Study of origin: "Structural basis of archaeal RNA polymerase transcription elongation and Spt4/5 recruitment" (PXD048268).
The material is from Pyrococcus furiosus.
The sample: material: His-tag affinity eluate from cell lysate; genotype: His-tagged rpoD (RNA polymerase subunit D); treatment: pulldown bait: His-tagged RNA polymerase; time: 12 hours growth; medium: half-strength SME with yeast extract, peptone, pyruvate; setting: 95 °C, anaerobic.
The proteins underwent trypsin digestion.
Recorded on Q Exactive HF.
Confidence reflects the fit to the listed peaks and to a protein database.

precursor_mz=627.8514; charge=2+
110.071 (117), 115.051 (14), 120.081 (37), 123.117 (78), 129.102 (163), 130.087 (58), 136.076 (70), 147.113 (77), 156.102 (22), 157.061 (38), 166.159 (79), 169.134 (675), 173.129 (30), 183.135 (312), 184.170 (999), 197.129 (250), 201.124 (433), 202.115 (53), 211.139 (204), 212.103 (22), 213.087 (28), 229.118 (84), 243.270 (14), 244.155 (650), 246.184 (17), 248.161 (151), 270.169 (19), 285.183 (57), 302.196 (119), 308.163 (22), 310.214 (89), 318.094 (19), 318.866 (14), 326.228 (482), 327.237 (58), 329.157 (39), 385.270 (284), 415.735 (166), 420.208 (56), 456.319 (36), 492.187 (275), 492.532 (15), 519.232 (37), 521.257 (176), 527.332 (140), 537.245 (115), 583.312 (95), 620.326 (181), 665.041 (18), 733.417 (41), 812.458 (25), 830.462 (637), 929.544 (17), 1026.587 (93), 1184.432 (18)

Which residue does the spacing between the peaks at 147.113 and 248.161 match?
The gap amounts to 101.048; the matching residue is threonine (T) at residue mass 101.048.

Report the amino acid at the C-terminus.
K, lysine.

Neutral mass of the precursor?
Evaluating 2 × (m/z − 1.00728) gives 1253.688 Da.

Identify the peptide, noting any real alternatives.
EVPVPIVTGDTK
Est. probability: 0.99

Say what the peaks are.
- y1-H2O, 129.102
- y1-NH3, 130.087
- y1, 147.113
- a2, 201.124
- b2, 229.118
- y2, 248.161
- b3-H2O, 308.163
- internal VPI, 310.214
- y8^2, 415.735
- y4, 420.208
- y5, 521.257
- internal PIVTGD, 583.312
- y6, 620.326
- y7, 733.417
- y8-H2O, 812.458
- y8, 830.462
- y10, 1026.587

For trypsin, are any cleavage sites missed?
No, none.

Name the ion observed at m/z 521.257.
What appears at m/z 521.257 is y5, namely the last 5 residues (TGDTK), charge 1+.

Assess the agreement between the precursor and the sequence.
That is an error of +1.2 ppm, since the calculated m/z is 627.8506.

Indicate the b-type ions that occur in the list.
b2.